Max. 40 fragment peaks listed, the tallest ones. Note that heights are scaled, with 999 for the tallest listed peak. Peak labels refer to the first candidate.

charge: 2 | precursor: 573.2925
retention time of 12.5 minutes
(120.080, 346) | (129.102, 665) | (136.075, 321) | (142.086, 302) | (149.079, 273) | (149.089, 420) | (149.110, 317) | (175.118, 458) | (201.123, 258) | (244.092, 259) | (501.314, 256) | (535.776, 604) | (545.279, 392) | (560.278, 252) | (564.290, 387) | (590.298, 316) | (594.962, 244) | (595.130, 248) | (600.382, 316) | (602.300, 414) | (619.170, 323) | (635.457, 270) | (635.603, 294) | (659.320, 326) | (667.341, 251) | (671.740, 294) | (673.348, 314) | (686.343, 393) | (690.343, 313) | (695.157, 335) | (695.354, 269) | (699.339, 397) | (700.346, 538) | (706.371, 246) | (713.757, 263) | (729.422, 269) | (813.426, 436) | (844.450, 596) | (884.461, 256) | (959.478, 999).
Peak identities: y(1) = 175.12, y(4) = 501.31, prec-H2O++ = 564.29, y(5) = 600.38, y(6) = 729.42, y(7) = 844.45, y(8) = 959.48
Putative peptide: K[+58.0055]DDEVQVVR
How sure: likely, 75%
Alternative assignments: none in contention

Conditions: Sample: Homo sapiens. Recorded for this sample: strain: JVM2; material: nuclear protein extract; genotype: BioID2 only (control); treatment: doxycycline 0.1 ug/mL and biotin 50 uM; time: 24 h; extract: streptavidin pull-down of biotinylated proteins. Digestion of the proteins employed trypsin. Spectra were recorded on Orbitrap Fusion Lumos using HCD fragmentation.